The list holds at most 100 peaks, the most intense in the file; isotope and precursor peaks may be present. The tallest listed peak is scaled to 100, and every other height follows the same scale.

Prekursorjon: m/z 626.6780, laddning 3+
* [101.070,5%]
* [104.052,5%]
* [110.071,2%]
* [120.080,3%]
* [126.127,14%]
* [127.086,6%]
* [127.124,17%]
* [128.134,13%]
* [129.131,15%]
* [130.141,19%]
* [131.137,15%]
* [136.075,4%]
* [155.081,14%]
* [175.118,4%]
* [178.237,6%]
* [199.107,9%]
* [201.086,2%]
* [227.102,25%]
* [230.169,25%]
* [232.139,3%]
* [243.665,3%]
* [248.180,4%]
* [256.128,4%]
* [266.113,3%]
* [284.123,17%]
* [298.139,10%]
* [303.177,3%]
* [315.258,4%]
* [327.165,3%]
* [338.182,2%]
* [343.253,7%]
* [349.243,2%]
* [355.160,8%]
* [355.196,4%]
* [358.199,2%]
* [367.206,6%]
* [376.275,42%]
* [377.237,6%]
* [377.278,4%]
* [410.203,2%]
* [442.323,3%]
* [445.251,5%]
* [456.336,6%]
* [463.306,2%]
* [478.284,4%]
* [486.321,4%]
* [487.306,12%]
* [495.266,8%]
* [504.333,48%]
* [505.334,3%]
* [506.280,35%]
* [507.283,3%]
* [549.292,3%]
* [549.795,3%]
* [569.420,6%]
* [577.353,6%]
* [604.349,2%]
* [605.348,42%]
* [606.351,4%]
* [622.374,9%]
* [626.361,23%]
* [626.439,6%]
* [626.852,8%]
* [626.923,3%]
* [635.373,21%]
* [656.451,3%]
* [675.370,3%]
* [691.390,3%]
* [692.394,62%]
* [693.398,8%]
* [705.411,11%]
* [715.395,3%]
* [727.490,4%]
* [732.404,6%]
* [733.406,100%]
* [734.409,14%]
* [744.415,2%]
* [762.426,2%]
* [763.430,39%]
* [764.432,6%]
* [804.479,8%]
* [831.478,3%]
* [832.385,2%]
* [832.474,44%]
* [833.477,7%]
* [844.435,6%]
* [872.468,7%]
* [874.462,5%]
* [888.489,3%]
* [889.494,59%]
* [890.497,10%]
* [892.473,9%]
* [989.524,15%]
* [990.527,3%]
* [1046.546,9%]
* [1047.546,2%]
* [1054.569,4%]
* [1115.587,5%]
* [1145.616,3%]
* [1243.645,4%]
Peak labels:
- imm. Q, 101.070
- imm. M, 104.052
- imm. F, 120.080
- reporter, 126.127
- internal GP-CO, 127.086
- reporter, 127.124
- reporter, 128.134
- reporter, 129.131
- reporter, 130.141
- reporter, 131.137
- internal GP, 155.081
- internal PE-CO, 199.107
- internal EA, 201.086
- internal PE, 227.102
- cleaved tag, 230.169
- internal GPE-H2O, 266.113
- internal GPE, 284.123
- internal PEA, 298.139
- a1, 349.243
- internal GPEA, 355.160
- y1, 376.275
- b1, 377.237
- y1 isotope, 377.278
- a2, 478.284
- y2-H2O, 486.321
- y2-NH3, 487.306
- y7^2+, 495.266
- y2, 504.333
- y2 isotope, 505.334
- b2, 506.280
- b2 isotope, 507.283
- a3, 577.353
- b3, 605.348
- b3 isotope, 606.351
- y3, 635.373
- y4-NH3, 675.370
- y4, 692.394
- y4 isotope, 693.398
- a4, 705.411
- b4-H2O, 715.395
- b4, 733.406
- b4 isotope, 734.409
- y5, 763.430
- y5 isotope, 764.432
- a5, 804.479
- b5, 832.474
- b5 isotope, 833.477
- b6-NH3, 872.468
- y6-H2O, 874.462
- b6, 889.494
- b6 isotope, 890.497
- y6, 892.473
- y7, 989.524
- y7 isotope, 990.527
- y8, 1046.546
- y8 isotope, 1047.546
- b8, 1115.587
- y9, 1145.616
- b10, 1243.645
Potential peptides:
- [TMT6plex]-FEVQVGPEAGMQK[TMT6plex] - 99%
Modified residues: a TMT 6/10/11-plex tag on the N-terminus and a TMT 6/10/11-plex tag on K13
Mass error: -0.1 ppm
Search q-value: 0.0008
From protein: Calponin-homology (CH) domain-containing protein (FLNB, A0ABI7YC43)
Species: Felis catus
Neutral mass: 1877.012 Da
Residues the ladder does not order: none

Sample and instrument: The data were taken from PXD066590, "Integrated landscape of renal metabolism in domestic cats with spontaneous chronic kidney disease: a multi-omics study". organism=Felis catus. The proteins underwent trypsin digestion. Analysis was carried out on Orbitrap Fusion Lumos.